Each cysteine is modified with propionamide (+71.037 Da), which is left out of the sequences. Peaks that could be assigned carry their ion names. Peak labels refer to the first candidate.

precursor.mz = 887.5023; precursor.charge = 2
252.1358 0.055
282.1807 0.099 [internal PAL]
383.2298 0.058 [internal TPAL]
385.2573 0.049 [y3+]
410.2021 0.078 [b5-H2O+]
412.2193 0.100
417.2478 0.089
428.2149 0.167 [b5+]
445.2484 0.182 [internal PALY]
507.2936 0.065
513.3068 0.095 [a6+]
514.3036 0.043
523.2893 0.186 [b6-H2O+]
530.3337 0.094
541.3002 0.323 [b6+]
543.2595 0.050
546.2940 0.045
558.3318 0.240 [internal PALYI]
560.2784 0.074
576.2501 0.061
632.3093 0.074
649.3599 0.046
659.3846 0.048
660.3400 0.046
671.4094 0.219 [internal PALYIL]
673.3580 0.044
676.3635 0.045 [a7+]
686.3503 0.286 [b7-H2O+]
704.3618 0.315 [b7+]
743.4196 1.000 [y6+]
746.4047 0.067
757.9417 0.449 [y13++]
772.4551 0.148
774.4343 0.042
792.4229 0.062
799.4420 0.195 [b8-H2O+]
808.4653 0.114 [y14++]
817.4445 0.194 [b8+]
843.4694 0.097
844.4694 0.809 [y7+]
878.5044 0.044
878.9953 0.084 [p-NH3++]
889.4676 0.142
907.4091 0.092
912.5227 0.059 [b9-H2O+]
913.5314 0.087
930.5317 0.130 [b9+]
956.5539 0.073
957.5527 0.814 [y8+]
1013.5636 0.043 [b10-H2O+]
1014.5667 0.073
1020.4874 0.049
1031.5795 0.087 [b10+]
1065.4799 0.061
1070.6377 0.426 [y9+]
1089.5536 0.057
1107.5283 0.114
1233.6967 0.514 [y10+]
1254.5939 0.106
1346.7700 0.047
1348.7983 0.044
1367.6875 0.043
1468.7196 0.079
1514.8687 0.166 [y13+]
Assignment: SATPALYILTPFNPIR
Confidence: 0.99
PTMs: none; Chemical formula: C84H132N20O22; Explained intensity: 75%; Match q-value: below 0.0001; Taxon: Homo sapiens; Termini: one end was not made by the enzyme; Order not fixed by the main ion series: S1-A2, P4-A5, P11-N13, P14-R16

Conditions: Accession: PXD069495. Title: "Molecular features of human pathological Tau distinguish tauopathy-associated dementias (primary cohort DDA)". The origin of the sample is Homo sapiens. The sample: material: cerebral cortex; clinical group: Alzheimer disease; extract: sarkosyl-insoluble fraction. The protease here was trypsin. The experiment used timsTOF Pro as its mass spectrometer.